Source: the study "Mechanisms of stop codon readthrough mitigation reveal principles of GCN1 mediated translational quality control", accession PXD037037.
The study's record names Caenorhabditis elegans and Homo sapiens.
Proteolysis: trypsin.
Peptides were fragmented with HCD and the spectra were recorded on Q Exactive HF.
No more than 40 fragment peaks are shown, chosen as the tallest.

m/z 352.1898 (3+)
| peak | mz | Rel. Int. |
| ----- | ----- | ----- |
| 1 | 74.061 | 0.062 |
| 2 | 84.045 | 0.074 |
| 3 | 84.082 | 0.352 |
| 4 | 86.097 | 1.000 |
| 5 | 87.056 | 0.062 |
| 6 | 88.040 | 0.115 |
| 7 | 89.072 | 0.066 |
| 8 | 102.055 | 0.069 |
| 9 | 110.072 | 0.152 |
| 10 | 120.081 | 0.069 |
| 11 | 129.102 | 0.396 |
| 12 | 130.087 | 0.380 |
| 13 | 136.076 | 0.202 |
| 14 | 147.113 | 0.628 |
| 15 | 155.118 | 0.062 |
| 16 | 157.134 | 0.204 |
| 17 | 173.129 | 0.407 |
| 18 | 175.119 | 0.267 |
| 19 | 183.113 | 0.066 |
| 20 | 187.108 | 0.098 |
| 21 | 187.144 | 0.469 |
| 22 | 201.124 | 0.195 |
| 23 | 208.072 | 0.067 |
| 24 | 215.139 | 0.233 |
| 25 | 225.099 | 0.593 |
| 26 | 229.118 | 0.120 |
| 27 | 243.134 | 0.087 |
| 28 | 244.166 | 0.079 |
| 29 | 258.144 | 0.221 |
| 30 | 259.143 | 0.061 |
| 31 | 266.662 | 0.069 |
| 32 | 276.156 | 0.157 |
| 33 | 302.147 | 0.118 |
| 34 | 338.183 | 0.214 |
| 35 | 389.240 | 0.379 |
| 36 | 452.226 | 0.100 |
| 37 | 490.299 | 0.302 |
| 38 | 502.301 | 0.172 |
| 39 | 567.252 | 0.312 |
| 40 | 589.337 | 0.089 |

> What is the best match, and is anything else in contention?
SHINDVLEK
Confidence: 0.99
Alternatives: none

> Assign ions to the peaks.
147.113	y1
74.061	y1++
276.156	y2
389.240	y3
225.099	b2
338.183	b3
452.226	b4
567.252	b5
129.102	y1-H2O
130.087	y1-NH3
258.144	y2-H2O
215.139	LE-CO internal
243.134	LE internal
84.045	Imm-E-H2O
84.082	Imm-K-NH3
86.097	Imm-L/I
87.056	Imm-N
88.040	Imm-D
102.055	Imm-E
110.072	Imm-H